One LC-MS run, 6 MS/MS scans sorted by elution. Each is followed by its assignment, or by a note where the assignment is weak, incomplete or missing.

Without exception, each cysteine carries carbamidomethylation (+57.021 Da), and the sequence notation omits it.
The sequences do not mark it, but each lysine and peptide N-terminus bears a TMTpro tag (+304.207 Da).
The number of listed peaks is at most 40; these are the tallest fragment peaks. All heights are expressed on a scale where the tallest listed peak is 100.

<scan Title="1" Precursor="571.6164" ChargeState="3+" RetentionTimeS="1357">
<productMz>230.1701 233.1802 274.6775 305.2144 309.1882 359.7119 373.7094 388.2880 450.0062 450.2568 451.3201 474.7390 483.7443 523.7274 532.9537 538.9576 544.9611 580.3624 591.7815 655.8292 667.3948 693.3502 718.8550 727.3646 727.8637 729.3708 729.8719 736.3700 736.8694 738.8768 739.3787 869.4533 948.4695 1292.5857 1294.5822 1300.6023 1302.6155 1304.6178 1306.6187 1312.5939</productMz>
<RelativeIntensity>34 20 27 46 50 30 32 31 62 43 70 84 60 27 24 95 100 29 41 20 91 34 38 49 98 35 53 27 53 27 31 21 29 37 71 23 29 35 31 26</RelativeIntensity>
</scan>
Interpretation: SRS[Phospho]ESDSEK, 95%
Modifications: phosphorylation on S3
From protein: E3 ubiquitin-protein ligase MSL2 (MSL2, Q9HCI7)
Position in protein: 343-351
Order taken from the database: S1-R2, S3-E4, S5-D6
Peaks accounted for:
y1 451.3201
y2 580.3624
y3 667.3948
y5 869.4533
b2(2+) 274.6775
b6(2+) 523.7274
b3-98(2+) 309.1882
b4-98(2+) 373.7094
b6-98 948.4695
b6-98(2+) 474.7390
precursor-98(3+) 538.9576
tag ion 305.2144

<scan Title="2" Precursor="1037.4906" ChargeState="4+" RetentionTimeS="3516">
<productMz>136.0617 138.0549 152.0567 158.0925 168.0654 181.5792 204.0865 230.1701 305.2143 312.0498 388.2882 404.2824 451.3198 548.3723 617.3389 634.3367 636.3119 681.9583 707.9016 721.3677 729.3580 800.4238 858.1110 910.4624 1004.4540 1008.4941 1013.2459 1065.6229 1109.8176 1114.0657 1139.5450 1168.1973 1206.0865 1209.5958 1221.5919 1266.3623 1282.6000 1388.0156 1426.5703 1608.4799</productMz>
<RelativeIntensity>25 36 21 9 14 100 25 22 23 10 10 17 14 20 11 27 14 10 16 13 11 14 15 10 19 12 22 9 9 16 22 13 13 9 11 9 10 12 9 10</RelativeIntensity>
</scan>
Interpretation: VDDSPS[Phospho]TSGGSSDGDQRESVQQEPEREQVQPK, 15%; alternatively VDDSPST[Phospho]SGGSSDGDQRESVQQEPEREQVQPK, 10%; alternatively VDDSPSTS[Phospho]GGSSDGDQRESVQQEPEREQVQPK, 10%; alternatively VDDSPSTSGGS[Phospho]SDGDQRESVQQEPEREQVQPK, 10%
Peaks accounted for, taking the likeliest candidate:
y1 451.3198
y2 548.3723
y9(2+) 707.9016
y17(3+) 800.4238
b1 404.2824
b3 634.3367
b4 721.3677
tag ion 305.2143

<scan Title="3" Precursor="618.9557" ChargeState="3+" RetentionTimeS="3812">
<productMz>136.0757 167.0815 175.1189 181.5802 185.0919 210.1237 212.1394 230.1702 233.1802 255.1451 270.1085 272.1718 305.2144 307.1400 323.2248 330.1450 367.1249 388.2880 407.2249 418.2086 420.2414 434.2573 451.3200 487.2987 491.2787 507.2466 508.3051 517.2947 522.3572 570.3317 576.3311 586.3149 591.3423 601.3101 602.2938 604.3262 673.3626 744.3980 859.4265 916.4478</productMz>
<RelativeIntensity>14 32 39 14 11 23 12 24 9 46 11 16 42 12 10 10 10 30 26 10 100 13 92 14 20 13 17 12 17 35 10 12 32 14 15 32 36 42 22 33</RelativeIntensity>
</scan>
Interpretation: DPSAS[Phospho]PGDAGEQAIR, 98%
Modifications: phosphorylation on S5
From protein: Vinculin (VCL, P18206)
Position in protein: 286-300
Order taken from the database: A4-P6, G10-E11, Q12-I14
Peaks accounted for:
y1 175.1189
y4 487.2987
y6 673.3626
y7 744.3980
y8 859.4265
y9 916.4478
b1 420.2414
b2 517.2947
b3 604.3262
b3-18 586.3149
a3 576.3311
int(PGD) 270.1085
tag ion 305.2144

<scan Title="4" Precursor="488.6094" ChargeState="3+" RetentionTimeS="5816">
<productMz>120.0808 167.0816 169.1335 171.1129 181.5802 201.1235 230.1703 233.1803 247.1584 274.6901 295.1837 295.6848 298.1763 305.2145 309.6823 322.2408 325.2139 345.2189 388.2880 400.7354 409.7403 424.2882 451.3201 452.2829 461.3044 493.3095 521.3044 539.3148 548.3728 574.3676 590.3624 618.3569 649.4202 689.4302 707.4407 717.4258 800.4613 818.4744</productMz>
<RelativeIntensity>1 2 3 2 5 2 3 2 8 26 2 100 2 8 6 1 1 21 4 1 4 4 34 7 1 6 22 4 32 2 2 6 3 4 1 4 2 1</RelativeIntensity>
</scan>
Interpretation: FS[Phospho]PVTPK, 99%
Modifications: phosphorylation on S2
From protein: Zyxin (ZYX, Q15942)
Position in protein: 266-272
Order taken from the database: S2-V4
Peaks accounted for:
y1 451.3201
y2 548.3728
y2(2+) 274.6901
y3 649.4202
y3(2+) 325.2139
b1 452.2829
b2-98 521.3044
b3-98 618.3569
b4-98 717.4258
b5-98 818.4744
a1 424.2882
int(VT) 201.1235
int(PVT) 298.1763
Imm-F 120.0808
tag ion 305.2145

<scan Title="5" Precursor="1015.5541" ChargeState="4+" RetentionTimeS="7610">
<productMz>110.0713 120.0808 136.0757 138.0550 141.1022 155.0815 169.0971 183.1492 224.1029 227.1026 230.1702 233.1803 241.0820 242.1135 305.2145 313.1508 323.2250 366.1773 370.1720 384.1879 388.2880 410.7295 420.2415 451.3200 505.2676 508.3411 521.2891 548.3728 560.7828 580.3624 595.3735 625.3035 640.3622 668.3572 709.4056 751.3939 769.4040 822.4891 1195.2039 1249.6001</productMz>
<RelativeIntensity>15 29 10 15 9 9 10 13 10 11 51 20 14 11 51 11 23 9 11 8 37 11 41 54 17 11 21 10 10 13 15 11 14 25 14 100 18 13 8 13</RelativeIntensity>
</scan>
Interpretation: DTFTPS[Phospho]GQEPILTEKETELKLEEK, 75%; alternatively DTFT[Phospho]PSGQEPILTEKETELKLEEK, 10%
From protein: Microtubule-associated protein 2 (MAP2, P11137)
Position in protein: 424-447
Peaks accounted for, taking the likeliest candidate:
y1 451.3200
y2 580.3624
y3 709.4056
y4 822.4891
y12(2+) 1195.2039
b1 420.2415
b2 521.2891
b3 668.3572
b4 769.4040
b4-18 751.3939
b9-98 1249.6001
a3 640.3622
int(EP) 227.1026
Imm-F 120.0808
tag ion 305.2145

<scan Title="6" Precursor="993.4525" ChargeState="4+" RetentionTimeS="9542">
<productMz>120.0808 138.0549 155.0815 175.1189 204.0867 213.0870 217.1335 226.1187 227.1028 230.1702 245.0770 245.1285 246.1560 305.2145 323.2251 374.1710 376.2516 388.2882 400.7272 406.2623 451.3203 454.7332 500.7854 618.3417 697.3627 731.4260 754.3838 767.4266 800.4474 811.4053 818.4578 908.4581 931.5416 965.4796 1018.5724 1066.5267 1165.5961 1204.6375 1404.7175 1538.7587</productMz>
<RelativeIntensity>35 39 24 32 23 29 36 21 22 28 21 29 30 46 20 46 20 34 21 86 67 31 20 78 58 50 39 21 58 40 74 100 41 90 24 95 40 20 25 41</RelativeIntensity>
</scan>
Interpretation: TPDLSLSADEAGLS[Phospho]DTECADPFEVTGPGGPGPAEAR, 65%; alternatively TPDLSLSADEAGLSDT[Phospho]ECADPFEVTGPGGPGPAEAR, 35%
From protein: Formin-2 (FMN2, Q9NZ56)
Position in protein: 118-153
Peaks accounted for, taking the likeliest candidate:
y1 175.1189
y2 246.1560
y7 697.3627
y8 754.3838
y9 811.4053
y10 908.4581
y10(2+) 454.7332
y11 965.4796
y12 1066.5267
y13 1165.5961
y16 1538.7587
b1 406.2623
b3 618.3417
b4 731.4260
b5 818.4578
b6 931.5416
b7 1018.5724
b9 1204.6375
b11 1404.7175
b5-18 800.4474
int(GP) 155.0815
int(PD) 213.0870
int(PF-28) 217.1335
int(GPA) 226.1187
int(DE) 245.0770
int(PF) 245.1285
int(PFE) 374.1710
Imm-F 120.0808
tag ion 305.2145

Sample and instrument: The sample material stems from Homo sapiens. Organoids were sonicated and digested with trypsin on S-Traps, then labelled in five TMTpro 16-plexes with a pooled reference channel. Peptides were split for high-pH reverse-phase fractionation (8 fractions) and Fe-NTA phosphopeptide enrichment (5 fractions), then analysed on an Orbitrap Fusion Lumos. The sample: material: cortical organoids. Proteolytic enzyme: trypsin. The instrument was Orbitrap Fusion Lumos, and the fragmentation method was HCD.